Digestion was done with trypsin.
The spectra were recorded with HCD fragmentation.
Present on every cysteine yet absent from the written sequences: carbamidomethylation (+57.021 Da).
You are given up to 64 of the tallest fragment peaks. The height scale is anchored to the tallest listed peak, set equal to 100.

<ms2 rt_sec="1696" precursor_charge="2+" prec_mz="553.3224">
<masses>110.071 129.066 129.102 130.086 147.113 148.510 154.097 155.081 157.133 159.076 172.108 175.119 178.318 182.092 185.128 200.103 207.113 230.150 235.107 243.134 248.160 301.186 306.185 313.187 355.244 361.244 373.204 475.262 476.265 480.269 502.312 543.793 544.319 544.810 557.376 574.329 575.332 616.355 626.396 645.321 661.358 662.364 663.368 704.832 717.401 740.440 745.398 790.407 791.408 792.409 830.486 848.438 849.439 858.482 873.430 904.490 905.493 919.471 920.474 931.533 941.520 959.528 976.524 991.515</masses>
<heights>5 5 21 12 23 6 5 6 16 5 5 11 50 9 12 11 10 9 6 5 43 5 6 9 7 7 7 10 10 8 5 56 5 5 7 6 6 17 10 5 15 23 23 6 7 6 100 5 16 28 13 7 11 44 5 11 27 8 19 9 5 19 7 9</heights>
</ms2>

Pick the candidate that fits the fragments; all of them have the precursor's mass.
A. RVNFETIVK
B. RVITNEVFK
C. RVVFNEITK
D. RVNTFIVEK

RVVFNEITK, listed as C.

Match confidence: very strong
Ion assignments:
y1-H2O	129.102
y1-NH3	130.086
y1	147.113
y2-H2O	230.150
y2	248.160
b3	355.244
y3	361.244
b6++	373.204
b8++	480.269
b4	502.312
prec-H2O++	544.319
prec-NH3++	544.810
b5	616.355
a6	717.401
b6	745.398
a7	830.486
b7	858.482
a8	931.533
b8-H2O	941.520
b8	959.528
Likely co-fragmented peptide: QALESVSNVR (2+), giving y1 175.119, b2 200.103, b3 313.187, y4 475.262, y5 574.329, y6 661.358, y7 790.407